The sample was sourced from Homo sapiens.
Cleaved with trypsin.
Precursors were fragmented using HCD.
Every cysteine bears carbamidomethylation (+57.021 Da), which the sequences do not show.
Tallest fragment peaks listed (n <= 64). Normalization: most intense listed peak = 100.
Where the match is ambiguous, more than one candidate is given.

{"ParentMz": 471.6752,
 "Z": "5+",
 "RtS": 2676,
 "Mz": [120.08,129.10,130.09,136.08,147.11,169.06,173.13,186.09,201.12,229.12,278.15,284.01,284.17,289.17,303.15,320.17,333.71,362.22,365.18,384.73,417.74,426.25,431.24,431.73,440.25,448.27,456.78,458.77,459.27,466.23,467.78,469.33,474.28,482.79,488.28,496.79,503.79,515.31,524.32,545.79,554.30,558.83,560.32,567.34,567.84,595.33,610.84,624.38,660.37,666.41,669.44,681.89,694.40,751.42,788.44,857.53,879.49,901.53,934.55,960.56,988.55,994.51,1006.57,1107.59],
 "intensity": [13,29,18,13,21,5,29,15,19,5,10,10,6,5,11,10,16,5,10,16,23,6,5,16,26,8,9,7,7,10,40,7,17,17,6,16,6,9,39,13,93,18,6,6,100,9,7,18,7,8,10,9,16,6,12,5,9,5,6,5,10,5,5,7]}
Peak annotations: [(147.11, "y1 +K"), (278.15, "y2 +M"), (365.18, "y3 +S"), (466.23, "y4 +T"), (934.55, "y8"), (467.78, "y8²⁺"), (524.32, "y9²⁺ +I"), (567.84, "y10²⁺ +S"), (624.38, "y11²⁺ +I"), (681.89, "y12²⁺ +D"), (320.17, "b2 +YR"), (448.27, "b3 +K"), (595.33, "b4 +F"), (694.40, "b5 +V"), (751.42, "b6 +G"), (879.49, "b7 +Q"), (440.25, "b7²⁺"), (496.79, "b8²⁺ +L"), (1107.59, "b9 +D"), (554.30, "b9²⁺"), (610.84, "b10²⁺ +I"), (474.28, "b12³⁺ +SI"), (129.10, "y1-H2O"), (130.09, "y1-NH3"), (458.77, "y8-H2O²⁺"), (515.31, "y9-H2O²⁺"), (558.83, "y10-H2O²⁺"), (303.15, "b2-NH3"), (431.24, "b3-NH3"), (289.17, "b4-H2O²⁺"), (431.73, "b7-NH3²⁺"), (488.28, "b8-NH3²⁺"), (545.79, "b9-NH3²⁺"), (567.34, "a4"), (666.41, "a5"), (173.13, "internal IS-CO"), (186.09, "internal GQ"), (201.12, "internal IS"), (229.12, "internal LD"), (120.08, "immonium F"), (136.08, "immonium Y"), (459.27, "y8-H2O²⁺ iso1")]
Interpretation: YRKFVGQLDISIARLKTSMK
Probability correct: 0.99
Could also be: n/a
Modifications: none | Calculated mass: 2353.3304 Da | Mass error: +3.9 ppm | Matched intensity: 79% | Bonds covered: 15 of 19 | Organism: Homo sapiens